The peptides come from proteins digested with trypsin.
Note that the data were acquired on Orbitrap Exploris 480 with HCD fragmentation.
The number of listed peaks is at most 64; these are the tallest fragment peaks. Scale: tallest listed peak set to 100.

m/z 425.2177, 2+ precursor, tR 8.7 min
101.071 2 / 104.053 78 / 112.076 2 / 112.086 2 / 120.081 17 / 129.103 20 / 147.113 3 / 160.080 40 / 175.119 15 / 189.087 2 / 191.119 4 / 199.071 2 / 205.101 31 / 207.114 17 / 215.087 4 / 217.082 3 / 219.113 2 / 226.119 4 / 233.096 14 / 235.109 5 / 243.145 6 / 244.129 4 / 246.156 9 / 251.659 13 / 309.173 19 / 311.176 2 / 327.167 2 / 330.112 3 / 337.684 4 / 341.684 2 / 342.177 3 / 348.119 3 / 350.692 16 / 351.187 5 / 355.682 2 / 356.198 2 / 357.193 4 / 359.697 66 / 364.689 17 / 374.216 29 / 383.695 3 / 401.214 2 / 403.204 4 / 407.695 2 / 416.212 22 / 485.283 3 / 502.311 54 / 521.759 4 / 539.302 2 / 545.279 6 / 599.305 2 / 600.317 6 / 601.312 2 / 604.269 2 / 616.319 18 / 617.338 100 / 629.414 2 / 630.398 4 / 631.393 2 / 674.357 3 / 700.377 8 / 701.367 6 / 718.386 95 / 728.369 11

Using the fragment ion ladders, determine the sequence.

Precursor m/z = 425.2177, charge = 2+, neutral mass = 848.421 Da.

y series, reading in from the C-terminus, initial value water plus a proton (19.018):
y1 175.119: +156.101 = R
y2 246.156: +71.037 = A
y3 374.216: +128.060 = Q
y4 502.311: +128.095 = K
y5 617.338: +115.027 = D
y6 718.386: +101.048 = T
The last y ion falls 131.04 short of MH+, which corresponds to M

The b-ion series, read from the N-terminus, with a start of 1.007 (one proton):
b2 233.096: +232.089 = a gap consistent with M + T
b3 348.119: +115.023 = D

Matched peptide: MTDKQAR. Calculated mass: 848.417 Da.

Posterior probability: 99%
Ions assigned: 617.338 [y(5)], 718.386 [y(6)], 104.053 [Imm-M], 359.697 [y(6)++], 502.311 [y(4)], 205.101 [a(2)], 374.216 [y(3)], 416.212 [p-H2O++], 309.173 [y(5)++], 350.692 [y(6)-H2O++], 175.119 [y(1)], 233.096 [b(2)], 251.659 [y(4)++], 246.156 [y(2)], 700.377 [y(6)-H2O], 600.317 [y(5)-NH3], 701.367 [y(6)-NH3], 243.145 [y(4)-NH3++], 351.187 [y(6)-NH3++], 244.129 [int. DK], 215.087 [b(2)-H2O], 357.193 [y(3)-NH3], 330.112 [b(3)-H2O], 485.283 [y(4)-NH3], 217.082 [int. TD], 348.119 [b(3)], 101.071 [Imm-Q], 189.087 [int. TD-CO], 199.071 [int. TD-H2O], 112.086 [Imm-R-NH3]